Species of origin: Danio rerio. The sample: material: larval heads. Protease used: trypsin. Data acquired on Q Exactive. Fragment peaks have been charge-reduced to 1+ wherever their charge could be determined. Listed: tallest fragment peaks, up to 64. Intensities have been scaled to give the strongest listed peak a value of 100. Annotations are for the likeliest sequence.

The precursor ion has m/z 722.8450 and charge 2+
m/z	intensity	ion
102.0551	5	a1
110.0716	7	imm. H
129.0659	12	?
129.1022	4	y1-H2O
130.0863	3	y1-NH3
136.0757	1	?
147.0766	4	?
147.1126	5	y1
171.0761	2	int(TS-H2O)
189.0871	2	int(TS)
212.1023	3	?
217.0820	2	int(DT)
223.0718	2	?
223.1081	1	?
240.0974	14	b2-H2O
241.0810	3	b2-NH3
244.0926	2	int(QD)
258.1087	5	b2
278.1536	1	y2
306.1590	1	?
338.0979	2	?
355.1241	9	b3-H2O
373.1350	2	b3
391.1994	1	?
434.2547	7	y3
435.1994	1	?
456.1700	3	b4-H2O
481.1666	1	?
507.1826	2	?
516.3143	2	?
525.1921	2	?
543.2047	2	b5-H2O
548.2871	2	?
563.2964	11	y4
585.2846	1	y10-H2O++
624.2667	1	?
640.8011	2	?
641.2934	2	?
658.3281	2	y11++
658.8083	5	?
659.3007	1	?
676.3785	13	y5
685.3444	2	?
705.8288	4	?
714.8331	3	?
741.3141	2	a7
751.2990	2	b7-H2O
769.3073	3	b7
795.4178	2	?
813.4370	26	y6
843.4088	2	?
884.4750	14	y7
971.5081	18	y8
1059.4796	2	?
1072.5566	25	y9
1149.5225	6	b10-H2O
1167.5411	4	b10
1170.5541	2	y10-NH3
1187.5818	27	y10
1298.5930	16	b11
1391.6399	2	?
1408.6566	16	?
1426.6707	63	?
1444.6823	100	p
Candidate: EQDTSAHLERMK, probability 99%
Formula: C58H97N19O22S | Bonds covered: 11 of 11 | Observed mass: 1443.675 Da